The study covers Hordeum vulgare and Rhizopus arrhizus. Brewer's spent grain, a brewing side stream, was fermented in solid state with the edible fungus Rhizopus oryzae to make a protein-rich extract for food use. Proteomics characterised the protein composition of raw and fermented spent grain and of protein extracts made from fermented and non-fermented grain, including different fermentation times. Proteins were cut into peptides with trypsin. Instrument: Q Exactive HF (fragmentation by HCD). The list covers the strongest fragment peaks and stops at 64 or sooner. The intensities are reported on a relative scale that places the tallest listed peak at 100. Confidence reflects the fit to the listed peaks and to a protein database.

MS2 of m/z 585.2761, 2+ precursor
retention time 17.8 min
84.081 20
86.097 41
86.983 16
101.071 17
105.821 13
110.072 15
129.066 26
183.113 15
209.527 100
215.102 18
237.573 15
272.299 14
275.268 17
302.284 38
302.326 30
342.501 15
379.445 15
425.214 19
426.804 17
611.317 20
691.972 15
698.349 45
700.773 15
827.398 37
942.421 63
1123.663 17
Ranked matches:
1. GAVDESSVSYR	99%
Mods: none
Monoisotopic mass: 1168.5360 Da
Share of listed intensity explained: 34%
Cleavages seen: 6 of 10
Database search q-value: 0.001
Neutral mass: 1168.538 Da
Peaks accounted for:
425.21,y3 +SYR
611.32,y5 +SV
698.35,y6 +S
827.40,y7 +E
942.42,y8 +D
129.07,b2 +GA
101.07,a2